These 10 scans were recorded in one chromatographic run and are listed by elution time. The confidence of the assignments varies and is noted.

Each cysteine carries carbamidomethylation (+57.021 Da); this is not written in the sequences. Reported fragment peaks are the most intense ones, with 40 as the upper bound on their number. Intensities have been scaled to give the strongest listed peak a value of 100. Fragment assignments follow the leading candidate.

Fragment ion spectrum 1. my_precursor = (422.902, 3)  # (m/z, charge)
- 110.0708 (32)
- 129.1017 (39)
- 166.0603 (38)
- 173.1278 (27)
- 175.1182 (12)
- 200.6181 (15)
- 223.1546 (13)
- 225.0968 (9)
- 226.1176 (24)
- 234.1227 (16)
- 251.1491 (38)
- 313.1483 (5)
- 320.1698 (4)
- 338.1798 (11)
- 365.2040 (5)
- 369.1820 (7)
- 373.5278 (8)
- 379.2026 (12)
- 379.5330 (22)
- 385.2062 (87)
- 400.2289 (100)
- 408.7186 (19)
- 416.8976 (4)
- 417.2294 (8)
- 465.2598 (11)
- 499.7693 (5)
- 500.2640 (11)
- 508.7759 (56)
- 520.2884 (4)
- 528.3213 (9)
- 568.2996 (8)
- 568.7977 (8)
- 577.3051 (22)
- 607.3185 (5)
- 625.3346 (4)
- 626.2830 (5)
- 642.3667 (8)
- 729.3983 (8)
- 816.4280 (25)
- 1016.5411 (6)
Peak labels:
m/z 175.1182: y1 +R
m/z 400.2289: y3 +PQ
m/z 200.6181: y3++
m/z 528.3213: y4 +K
m/z 642.3667: y5 +N
m/z 729.3983: y6 +S
m/z 365.2040: y6++
m/z 816.4280: y7 +S
m/z 408.7186: y7++
m/z 465.2598: y8++ +L
m/z 1016.5411: y9 +S
m/z 508.7759: y9++
m/z 577.3051: y10++ +H
m/z 385.2062: y10+++
m/z 251.1491: b2 +IH
m/z 338.1798: b3 +S
m/z 499.7693: y9-H2O++
m/z 500.2640: y9-NH3++
m/z 568.2996: y10-H2O++
m/z 568.7977: y10-NH3++
m/z 320.1698: b3-H2O
m/z 520.2884: b5-H2O
m/z 607.3185: b6-H2O
m/z 223.1546: a2
m/z 416.8976: parent-H2O+++
m/z 417.2294: parent-NH3+++
m/z 225.0968: int(HS)
m/z 226.1176: int(PQ)
m/z 110.0708: Imm-H
Possible sequences: {"IHSLSSNKPQR": "99%"}
Theoretical neutral mass: 1265.6840 Da | Source protein: Sorbin and SH3 domain-containing protein 2 (SORBS2, O94875)

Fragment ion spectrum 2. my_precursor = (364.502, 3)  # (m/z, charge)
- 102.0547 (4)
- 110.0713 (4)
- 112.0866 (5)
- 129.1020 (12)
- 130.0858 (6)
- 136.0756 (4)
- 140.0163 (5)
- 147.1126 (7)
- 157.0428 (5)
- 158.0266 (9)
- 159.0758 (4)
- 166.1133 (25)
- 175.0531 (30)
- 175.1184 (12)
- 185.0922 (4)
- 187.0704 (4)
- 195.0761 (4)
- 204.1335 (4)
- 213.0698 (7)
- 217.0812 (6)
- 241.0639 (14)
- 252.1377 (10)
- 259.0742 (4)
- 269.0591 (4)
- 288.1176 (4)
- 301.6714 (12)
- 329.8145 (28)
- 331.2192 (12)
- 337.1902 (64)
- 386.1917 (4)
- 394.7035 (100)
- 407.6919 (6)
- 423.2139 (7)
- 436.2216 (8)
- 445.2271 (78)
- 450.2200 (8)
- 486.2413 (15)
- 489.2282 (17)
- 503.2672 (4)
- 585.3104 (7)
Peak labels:
m/z 175.1184: y1 +R
m/z 331.2192: y2 +R
m/z 166.1133: y2++
m/z 503.2672: y4 +GD
m/z 252.1377: y4++
m/z 301.6714: y5++ +V
m/z 337.1902: y6++ +A
m/z 394.7035: y7++ +D
m/z 445.2271: y8++ +T
m/z 486.2413: y4-NH3
m/z 585.3104: y5-NH3
m/z 386.1917: y7-NH3++
m/z 436.2216: y8-H2O++
m/z 175.0531: a1
m/z 159.0758: int(DA-CO)
m/z 187.0704: int(DA)
m/z 217.0812: int(TD)
m/z 288.1176: int(TDA)
m/z 112.0866: Imm-R-NH3
Possible sequences: {"(ac)-CTDAVGDRR": "99%"}
Theoretical neutral mass: 1090.4826 Da | Source protein: Complement component C9 (C9, P02748)

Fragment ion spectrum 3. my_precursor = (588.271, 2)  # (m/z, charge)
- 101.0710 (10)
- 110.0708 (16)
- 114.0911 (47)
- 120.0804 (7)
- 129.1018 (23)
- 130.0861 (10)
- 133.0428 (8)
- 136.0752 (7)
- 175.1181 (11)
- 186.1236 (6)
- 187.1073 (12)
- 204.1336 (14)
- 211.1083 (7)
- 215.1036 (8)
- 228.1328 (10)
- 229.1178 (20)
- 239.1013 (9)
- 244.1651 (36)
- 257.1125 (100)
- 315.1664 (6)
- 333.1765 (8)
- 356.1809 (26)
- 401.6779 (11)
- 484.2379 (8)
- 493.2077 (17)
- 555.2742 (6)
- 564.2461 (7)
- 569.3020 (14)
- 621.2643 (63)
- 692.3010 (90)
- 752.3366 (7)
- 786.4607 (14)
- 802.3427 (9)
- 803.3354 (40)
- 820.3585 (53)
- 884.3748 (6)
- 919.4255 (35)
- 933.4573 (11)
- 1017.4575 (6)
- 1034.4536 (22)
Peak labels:
m/z 204.1336: y2 +GK
m/z 333.1765: y3 +E
m/z 493.2077: y4 +C
m/z 564.2461: y5 +A
m/z 621.2643: y6 +G
m/z 692.3010: y7 +A
m/z 820.3585: y8 +Q
m/z 919.4255: y9 +V
m/z 1034.4536: y10 +D
m/z 257.1125: b2 +(ac)-VD
m/z 356.1809: b3 +V
m/z 484.2379: b4 +Q
m/z 555.2742: b5 +A
m/z 129.1018: y1-H2O
m/z 130.0861: y1-NH3
m/z 186.1236: y2-H2O
m/z 187.1073: y2-NH3
m/z 315.1664: y3-H2O
m/z 802.3427: y8-H2O
m/z 803.3354: y8-NH3
m/z 401.6779: y8-H2O++
m/z 239.1013: b2-H2O
m/z 114.0911: a1
m/z 229.1178: a2
m/z 215.1036: int(DV)
m/z 228.1328: int(VQ)
m/z 101.0710: Imm-Q
m/z 133.0428: Imm-C(cam)
Possible sequences: {"(ac)-VDVQAGACEGK": "99%"}
Theoretical neutral mass: 1174.5288 Da

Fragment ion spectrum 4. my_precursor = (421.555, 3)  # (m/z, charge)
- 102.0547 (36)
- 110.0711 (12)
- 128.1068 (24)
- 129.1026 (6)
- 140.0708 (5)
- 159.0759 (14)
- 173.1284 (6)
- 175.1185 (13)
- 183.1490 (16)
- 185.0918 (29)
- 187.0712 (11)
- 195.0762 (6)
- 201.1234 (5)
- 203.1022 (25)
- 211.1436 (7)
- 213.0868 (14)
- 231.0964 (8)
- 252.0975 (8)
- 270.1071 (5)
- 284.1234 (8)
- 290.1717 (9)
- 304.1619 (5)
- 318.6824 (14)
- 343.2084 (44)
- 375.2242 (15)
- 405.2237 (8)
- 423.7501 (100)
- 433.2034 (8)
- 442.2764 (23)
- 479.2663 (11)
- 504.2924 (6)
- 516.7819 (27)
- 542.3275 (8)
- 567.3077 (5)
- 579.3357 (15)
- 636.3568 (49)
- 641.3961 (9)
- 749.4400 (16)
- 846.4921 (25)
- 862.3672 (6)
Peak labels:
m/z 175.1185: y1 +R
m/z 343.2084: y3 +PA
m/z 442.2764: y4 +V
m/z 579.3357: y5 +H
m/z 290.1717: y5++
m/z 636.3568: y6 +G
m/z 318.6824: y6++
m/z 749.4400: y7 +L
m/z 375.2242: y7++
m/z 846.4921: y8 +P
m/z 423.7501: y8++
m/z 516.7819: y10++ +GE
m/z 567.3077: y11++ +T
m/z 231.0964: b2 +(ac)-ST
m/z 479.2663: y9-H2O++
m/z 213.0868: b2-H2O
m/z 270.1071: b3-H2O
m/z 102.0547: a1
m/z 203.1022: a2
m/z 159.0759: int(TG)
m/z 183.1490: int(PL-CO)
m/z 187.0712: int(GE)
m/z 211.1436: int(PL)
m/z 284.1234: int(GEP)
m/z 405.2237: int(PLGH)
m/z 504.2924: int(PLGHV)
m/z 110.0711: Imm-H
Possible sequences: {"(ac)-STGEPLGHVPAR": "99%"}
Theoretical neutral mass: 1261.6415 Da | Source protein: Lipoma-preferred partner (LPP, Q93052)

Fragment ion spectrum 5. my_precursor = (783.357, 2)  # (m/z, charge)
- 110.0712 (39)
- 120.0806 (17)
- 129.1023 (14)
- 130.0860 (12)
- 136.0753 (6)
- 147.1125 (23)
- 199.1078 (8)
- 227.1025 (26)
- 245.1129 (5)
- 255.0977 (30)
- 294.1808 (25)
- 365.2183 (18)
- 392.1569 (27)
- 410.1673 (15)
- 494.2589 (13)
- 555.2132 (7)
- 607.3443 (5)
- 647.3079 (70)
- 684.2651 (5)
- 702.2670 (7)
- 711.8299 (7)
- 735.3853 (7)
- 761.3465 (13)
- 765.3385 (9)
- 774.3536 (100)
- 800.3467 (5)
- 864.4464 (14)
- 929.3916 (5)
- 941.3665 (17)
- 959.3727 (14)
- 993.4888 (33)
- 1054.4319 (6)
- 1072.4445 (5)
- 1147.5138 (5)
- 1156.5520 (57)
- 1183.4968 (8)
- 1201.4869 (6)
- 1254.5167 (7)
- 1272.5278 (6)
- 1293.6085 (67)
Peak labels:
m/z 147.1125: y1 +K
m/z 294.1808: y2 +F
m/z 365.2183: y3 +A
m/z 494.2589: y4 +E
m/z 607.3443: y5 +I
m/z 864.4464: y7 +EQ
m/z 993.4888: y8 +E
m/z 1156.5520: y9 +Y
m/z 1293.6085: y10 +H
m/z 647.3079: y10++
m/z 711.8299: y11++ +E
m/z 410.1673: b3 +(ac)-TEH
m/z 702.2670: b5 +YE
m/z 959.3727: b7 +EQ
m/z 1272.5278: b10 +IEA
m/z 129.1023: y1-H2O
m/z 130.0860: y1-NH3
m/z 255.0977: b2-H2O
m/z 392.1569: b3-H2O
m/z 555.2132: b4-H2O
m/z 684.2651: b5-H2O
m/z 941.3665: b7-H2O
m/z 1183.4968: b9-H2O
m/z 1254.5167: b10-H2O
m/z 245.1129: a2
m/z 774.3536: parent-H2O++
m/z 110.0712: Imm-H
m/z 120.0806: Imm-F
m/z 136.0753: Imm-Y
Possible sequences: {"(ac)-TEHYEEQIEAFK": "99%"}
Theoretical neutral mass: 1564.7046 Da | Source protein: Complement component C9 (C9, P02748)

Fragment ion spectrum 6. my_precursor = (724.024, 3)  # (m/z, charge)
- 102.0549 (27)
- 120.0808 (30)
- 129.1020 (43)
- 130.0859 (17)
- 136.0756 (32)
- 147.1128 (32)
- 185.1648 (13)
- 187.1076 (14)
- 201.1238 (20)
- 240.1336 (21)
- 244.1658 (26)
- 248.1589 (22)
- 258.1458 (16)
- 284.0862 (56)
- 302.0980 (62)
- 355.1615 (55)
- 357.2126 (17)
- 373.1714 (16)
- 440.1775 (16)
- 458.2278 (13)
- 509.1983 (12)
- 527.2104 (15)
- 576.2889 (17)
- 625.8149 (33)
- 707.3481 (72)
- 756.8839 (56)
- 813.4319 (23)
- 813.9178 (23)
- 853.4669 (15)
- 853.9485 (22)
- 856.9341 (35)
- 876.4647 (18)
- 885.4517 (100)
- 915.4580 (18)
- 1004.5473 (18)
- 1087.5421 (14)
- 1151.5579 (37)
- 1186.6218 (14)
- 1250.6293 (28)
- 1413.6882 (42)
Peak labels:
m/z 147.1128: y1 +K
m/z 248.1589: y2 +T
m/z 1151.5579: y10
m/z 576.2889: y10++
m/z 1250.6293: y11 +V
m/z 625.8149: y11++
m/z 1413.6882: y12 +Y
m/z 707.3481: y12++
m/z 756.8839: y13++ +V
m/z 813.4319: y14++ +L
m/z 856.9341: y15++ +S
m/z 885.4517: y16++ +G
m/z 302.0980: b3 +EGD
m/z 129.1020: y1-H2O
m/z 130.0859: y1-NH3
m/z 1186.6218: y11-CH4SO
m/z 284.0862: b3-H2O
m/z 440.1775: b5-H2O
m/z 527.2104: b6-H2O
m/z 102.0549: a1
m/z 201.1238: int(SL)
m/z 240.1336: int(GSL-H2O)
m/z 258.1458: int(GSL)
m/z 357.2126: int(KVE)
m/z 136.0756: Imm-Y
Possible sequences: {"EGDVGSLVYVM(ox)EDGKVEVTK": "99%"}
Theoretical neutral mass: 2169.0511 Da | Source protein: cGMP-dependent protein kinase 1 (PRKG1, Q13976)

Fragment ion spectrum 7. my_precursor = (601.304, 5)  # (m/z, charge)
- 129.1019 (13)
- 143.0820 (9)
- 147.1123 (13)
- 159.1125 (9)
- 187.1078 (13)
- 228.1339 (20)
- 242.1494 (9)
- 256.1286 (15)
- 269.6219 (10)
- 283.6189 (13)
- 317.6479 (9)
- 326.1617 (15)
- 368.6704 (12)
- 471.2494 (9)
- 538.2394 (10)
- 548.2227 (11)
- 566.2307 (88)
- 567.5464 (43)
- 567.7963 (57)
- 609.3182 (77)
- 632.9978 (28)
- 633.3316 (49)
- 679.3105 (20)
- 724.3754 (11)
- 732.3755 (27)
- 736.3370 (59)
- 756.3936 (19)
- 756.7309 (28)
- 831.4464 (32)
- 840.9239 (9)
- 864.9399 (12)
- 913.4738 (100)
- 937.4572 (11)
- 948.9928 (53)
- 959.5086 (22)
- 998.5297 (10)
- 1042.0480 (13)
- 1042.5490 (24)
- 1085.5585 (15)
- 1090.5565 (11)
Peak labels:
m/z 147.1123: y1 +K
m/z 864.9399: y14++
m/z 913.4738: y15++ +P
m/z 609.3182: y15+++
m/z 948.9928: y16++ +A
m/z 632.9978: y16+++
m/z 998.5297: y17++ +V
m/z 1042.0480: y18++ +S
m/z 1085.5585: y19++ +S
m/z 756.3936: y20+++ +P
m/z 566.2307: b6
m/z 283.6189: b6++
m/z 679.3105: b7 +L
m/z 736.3370: b8 +G
m/z 368.6704: b8++
m/z 129.1019: y1-H2O
m/z 548.2227: b6-H2O
m/z 538.2394: a6
m/z 159.1125: int(SV-CO)
m/z 187.1078: int(SV)
m/z 242.1494: int(QL)
m/z 256.1286: int(APS)
m/z 633.3316: y16+++ M+1
m/z 756.7309: y20+++ M+1
m/z 1042.5490: y18++ M+1
Possible sequences: {"(ac)-GGHSGQLGPSSVAPSFRPEDELEHLTKK": "90%"}
Theoretical neutral mass: 3001.4894 Da | Source protein: Lipoma-preferred partner (LPP, Q93052)

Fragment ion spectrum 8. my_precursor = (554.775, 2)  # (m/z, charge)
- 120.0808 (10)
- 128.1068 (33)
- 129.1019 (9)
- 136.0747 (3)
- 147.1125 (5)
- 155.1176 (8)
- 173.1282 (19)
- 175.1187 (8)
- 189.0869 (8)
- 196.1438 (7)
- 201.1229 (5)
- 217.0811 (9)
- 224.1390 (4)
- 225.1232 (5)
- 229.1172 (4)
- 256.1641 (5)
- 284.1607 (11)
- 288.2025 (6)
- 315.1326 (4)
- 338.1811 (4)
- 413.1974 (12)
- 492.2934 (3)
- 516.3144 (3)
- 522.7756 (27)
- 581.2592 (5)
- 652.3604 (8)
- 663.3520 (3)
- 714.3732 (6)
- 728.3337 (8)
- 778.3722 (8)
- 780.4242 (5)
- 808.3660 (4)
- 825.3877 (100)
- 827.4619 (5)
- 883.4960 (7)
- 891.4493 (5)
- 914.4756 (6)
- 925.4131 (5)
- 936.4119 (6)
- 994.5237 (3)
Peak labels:
m/z 175.1187: y1 +R
m/z 338.1811: y2 +Y
m/z 728.3337: y5 +FNE
m/z 825.3877: y6 +P
m/z 413.1974: y6++
m/z 284.1607: b2 +(ac)-LQ
m/z 808.3660: y6-NH3
m/z 936.4119: y7-NH3
m/z 128.1068: a1
m/z 256.1641: a2
m/z 120.0808: Imm-F
m/z 136.0747: Imm-Y
Possible sequences: {"(ac)-LQPFNEYR": "99%"}
Theoretical neutral mass: 1107.5349 Da | Source protein: Prostaglandin G/H synthase 1 (PTGS1, P23219)

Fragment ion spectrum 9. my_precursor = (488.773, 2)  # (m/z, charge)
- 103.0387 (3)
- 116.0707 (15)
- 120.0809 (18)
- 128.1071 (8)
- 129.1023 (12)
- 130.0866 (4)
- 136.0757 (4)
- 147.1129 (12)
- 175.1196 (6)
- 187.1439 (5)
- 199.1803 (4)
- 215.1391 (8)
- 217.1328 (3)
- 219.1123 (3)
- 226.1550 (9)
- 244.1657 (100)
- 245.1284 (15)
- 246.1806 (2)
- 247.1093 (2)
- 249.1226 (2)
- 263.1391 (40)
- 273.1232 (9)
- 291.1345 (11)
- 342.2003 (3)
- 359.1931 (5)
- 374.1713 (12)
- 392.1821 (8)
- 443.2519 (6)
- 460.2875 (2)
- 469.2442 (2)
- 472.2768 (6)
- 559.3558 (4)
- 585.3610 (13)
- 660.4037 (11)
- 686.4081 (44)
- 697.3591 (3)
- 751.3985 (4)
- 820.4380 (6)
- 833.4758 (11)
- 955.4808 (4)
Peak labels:
m/z 147.1129: y1 +K
m/z 244.1657: y2 +P
m/z 359.1931: y3 +D
m/z 472.2768: y4 +L
m/z 585.3610: y5 +L
m/z 686.4081: y6 +T
m/z 833.4758: y7 +F
m/z 291.1345: b2 +(ac)-TF
m/z 392.1821: b3 +T
m/z 129.1023: y1-H2O
m/z 130.0866: y1-NH3
m/z 226.1550: y2-H2O
m/z 273.1232: b2-H2O
m/z 374.1713: b3-H2O
m/z 116.0707: a1
m/z 263.1391: a2
m/z 187.1439: int(TL-CO)
m/z 215.1391: int(TL)
m/z 249.1226: int(FT)
m/z 342.2003: int(LLD)
m/z 443.2519: int(TLLD)
m/z 120.0809: Imm-F
Possible sequences: {"(ac)-TFTLLDPK": "99%"}
Theoretical neutral mass: 975.5277 Da | Source protein: N-acetylmuramoyl-L-alanine amidase (PGLYRP2, Q96PD5)

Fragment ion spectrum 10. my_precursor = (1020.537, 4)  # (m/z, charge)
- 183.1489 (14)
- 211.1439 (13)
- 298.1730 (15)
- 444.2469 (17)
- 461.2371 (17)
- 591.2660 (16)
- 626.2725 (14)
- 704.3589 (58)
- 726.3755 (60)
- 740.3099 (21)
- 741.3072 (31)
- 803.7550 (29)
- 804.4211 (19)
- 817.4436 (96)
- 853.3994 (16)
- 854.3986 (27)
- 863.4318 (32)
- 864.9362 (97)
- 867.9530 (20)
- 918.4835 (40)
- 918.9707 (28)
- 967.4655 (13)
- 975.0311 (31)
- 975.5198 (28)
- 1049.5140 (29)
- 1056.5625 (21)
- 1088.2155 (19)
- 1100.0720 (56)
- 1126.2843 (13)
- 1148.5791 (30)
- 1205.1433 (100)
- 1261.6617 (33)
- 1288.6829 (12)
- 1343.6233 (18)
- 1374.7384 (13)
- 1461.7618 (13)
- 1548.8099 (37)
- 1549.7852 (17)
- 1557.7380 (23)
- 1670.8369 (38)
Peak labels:
m/z 444.2469: y4
m/z 726.3755: y7 +PAN
m/z 863.4318: y8 +H
m/z 1049.5140: y9 +W
m/z 1148.5791: y10 +V
m/z 1261.6617: y11 +I
m/z 1374.7384: y12 +L
m/z 1461.7618: y13 +S
m/z 1548.8099: y14 +S
m/z 867.9530: y16++ +SV
m/z 918.4835: y17++ +T
m/z 975.0311: y18++ +L
m/z 1056.5625: y19++ +Y
m/z 1100.0720: y20++ +S
m/z 1205.1433: y22++ +PI
m/z 803.7550: y22+++
m/z 1088.2155: y30+++
m/z 591.2660: b5
m/z 704.3589: b6 +I
m/z 817.4436: b7 +L
m/z 1343.6233: b12
m/z 1557.7380: b14 +VD
m/z 1670.8369: b15 +L
m/z 183.1489: int(LP-CO)
m/z 211.1439: int(LP)
m/z 298.1730: int(PIS)
m/z 461.2371: int(AEFI)
m/z 626.2725: int(PN(deam)GQEV)
Possible sequences: {"DKAEFILPN(deam)GQEVDLPISYLTSVSSLIVWHPANPAEK": "80%", "DKAEFILPNGQ(deam)EVDLPISYLTSVSSLIVWHPANPAEK": "10%", "DKAEFILPNGQEVDLPISYLTSVSSLIVWHPANPAEK via the M+1 peak": "5%"}
Source protein: Microtubule-associated protein 1B (MAP1B, P46821)

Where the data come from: Sample source (organism): Homo sapiens. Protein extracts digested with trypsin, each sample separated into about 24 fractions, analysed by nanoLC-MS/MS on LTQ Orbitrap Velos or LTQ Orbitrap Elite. Proteins were subjected to digestion with trypsin. How were the ions fragmented? By HCD.